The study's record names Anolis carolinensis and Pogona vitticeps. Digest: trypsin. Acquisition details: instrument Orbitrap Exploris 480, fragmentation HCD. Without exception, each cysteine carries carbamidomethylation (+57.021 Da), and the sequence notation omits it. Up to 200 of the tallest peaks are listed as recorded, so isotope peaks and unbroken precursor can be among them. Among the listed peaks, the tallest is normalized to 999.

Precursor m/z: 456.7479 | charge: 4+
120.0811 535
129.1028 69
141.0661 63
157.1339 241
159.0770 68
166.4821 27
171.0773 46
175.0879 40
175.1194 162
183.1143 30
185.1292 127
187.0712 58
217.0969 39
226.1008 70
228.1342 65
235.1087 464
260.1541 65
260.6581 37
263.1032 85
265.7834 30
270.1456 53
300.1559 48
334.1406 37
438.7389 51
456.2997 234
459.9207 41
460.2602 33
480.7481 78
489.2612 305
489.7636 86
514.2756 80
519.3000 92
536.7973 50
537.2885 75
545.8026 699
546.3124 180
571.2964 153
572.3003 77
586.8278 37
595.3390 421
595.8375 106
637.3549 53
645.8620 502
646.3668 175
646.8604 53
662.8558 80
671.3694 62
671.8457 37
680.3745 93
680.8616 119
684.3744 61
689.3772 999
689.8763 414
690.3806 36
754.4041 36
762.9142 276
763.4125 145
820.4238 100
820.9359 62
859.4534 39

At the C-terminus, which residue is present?
R (arginine).

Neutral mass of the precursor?
Take the m/z, subtract 1.00728, multiply what remains by 4, and you get 1822.962 Da.

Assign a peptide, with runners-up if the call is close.
- IADFSTVLTNKDSTRR | confident, 99%

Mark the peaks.
175.1194 → y1
519.3000 → y4
260.1541 → y4(2+)
438.7389 → y7(2+)
489.2612 → y8(2+)
545.8026 → y9(2+)
595.3390 → y10(2+)
645.8620 → y11(2+)
689.3772 → y12(2+)
459.9207 → y12(3+)
762.9142 → y13(2+)
820.4238 → y14(2+)
185.1292 → b2
300.1559 → b3
480.7481 → y8-NH3(2+)
536.7973 → y9-H2O(2+)
537.2885 → y9-NH3(2+)
680.3745 → y12-H2O(2+)
680.8616 → y12-NH3(2+)
754.4041 → y13-NH3(2+)
157.1339 → a2
159.0770 → internal AD-CO
187.0712 → internal AD
217.0969 → internal FS-H2O
235.1087 → internal FS
263.1032 → internal DF
334.1406 → internal ADF
120.0811 → immonium F
260.6581 → y4(2+) isotope
489.7636 → y8(2+) isotope
595.8375 → y10(2+) isotope
646.3668 → y11(2+) isotope
689.8763 → y12(2+) isotope
690.3806 → y12(2+) 2nd isotope
763.4125 → y13(2+) isotope

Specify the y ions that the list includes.
y1, y4, y7, y8, y9, y10, y11, y12, y13 and y14.

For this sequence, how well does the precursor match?
Calc. m/z 456.7457, error +4.8 ppm.